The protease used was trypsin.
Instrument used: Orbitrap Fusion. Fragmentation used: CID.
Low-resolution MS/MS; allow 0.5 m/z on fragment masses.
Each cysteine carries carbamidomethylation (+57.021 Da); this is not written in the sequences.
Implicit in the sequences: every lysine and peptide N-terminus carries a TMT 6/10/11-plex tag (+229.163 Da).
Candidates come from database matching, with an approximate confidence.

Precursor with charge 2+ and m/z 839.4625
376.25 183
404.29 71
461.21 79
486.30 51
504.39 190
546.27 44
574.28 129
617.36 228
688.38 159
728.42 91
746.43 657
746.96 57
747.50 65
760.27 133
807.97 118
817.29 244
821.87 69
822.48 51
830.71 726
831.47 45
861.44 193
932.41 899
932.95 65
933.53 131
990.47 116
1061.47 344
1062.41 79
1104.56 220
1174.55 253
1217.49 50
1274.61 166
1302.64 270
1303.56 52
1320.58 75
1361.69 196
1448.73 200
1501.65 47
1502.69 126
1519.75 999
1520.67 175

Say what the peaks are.
504.39 y2 +QK, 617.36 y3 +I, 746.43 y4 +E, 861.44 y5 +D, 990.47 y6 +E, 1104.56 y7 +N, 1217.49 y8 +L, 1274.61 y9 +G, 1361.69 y10 +S, 404.29 b2 +SS, 461.21 b3 +G, 574.28 b4 +L, 688.38 b5 +N, 817.29 b6 +E, 932.41 b7 +D, 1061.47 b8 +E, 1174.55 b9 +I, 1302.64 b10 +Q, 486.30 y2-18, 728.42 y4-18, 546.27 a4, 376.25 y1 or a2, 830.71 parent-18(2+), 1062.41 b8 iso1, 1303.56 b10 iso1

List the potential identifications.
SSGLNEDEIQK
Conf.: very strong, 99%

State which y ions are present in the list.
y2, y3, y4, y5, y6, y7, y8, y9 and y10.

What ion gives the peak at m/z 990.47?
That's y6 at m/z 990.47, in other words the last 6 residues (EDEIQK), charge 1+.

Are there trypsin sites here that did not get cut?
No missed cleavages.

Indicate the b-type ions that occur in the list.
b2, b3, b4, b5, b6, b7, b8, b9 and b10.